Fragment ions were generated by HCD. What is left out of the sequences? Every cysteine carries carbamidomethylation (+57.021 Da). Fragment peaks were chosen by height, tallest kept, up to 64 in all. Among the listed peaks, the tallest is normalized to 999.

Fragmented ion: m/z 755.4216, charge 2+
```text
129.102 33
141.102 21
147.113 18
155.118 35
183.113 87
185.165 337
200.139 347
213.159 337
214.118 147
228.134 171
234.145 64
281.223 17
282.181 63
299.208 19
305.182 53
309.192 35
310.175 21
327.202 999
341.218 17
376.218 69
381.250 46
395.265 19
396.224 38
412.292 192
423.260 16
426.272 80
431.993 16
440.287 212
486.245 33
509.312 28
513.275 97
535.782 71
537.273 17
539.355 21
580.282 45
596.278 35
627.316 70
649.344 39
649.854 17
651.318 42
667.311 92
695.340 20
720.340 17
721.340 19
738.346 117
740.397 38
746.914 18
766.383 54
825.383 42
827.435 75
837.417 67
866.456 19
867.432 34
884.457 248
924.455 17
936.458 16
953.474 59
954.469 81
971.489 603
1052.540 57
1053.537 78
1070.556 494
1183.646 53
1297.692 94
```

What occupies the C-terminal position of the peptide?
Lysine (K)

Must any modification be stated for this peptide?
No modification to report.

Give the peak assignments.
147.11 y1; 234.15 y2; 305.18 y3; 376.22 y4; 513.28 y5; 627.32 y6; 740.40 y7; 827.44 y8; 884.46 y9; 971.49 y10; 486.25 y10^2; 1070.56 y11; 535.78 y11^2; 1183.65 y12; 1297.69 y13; 649.34 y13^2; 213.16 b2; 327.20 b3; 440.29 b4; 539.36 b5; 129.10 y1-18; 867.43 y9-17; 953.47 y10-18; 954.47 y10-17; 1052.54 y11-18; 1053.54 y11-17; 309.19 b3-18; 310.18 b3-17; 423.26 b4-17; 185.17 a2; 299.21 a3; 412.29 a4; 746.91 p-17^2; 200.14 internal NI-28; 214.12 internal VN; 228.13 internal NI; 426.27 internal VNIV

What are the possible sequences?
* IVNIVSGSLNHAASK, probability 99%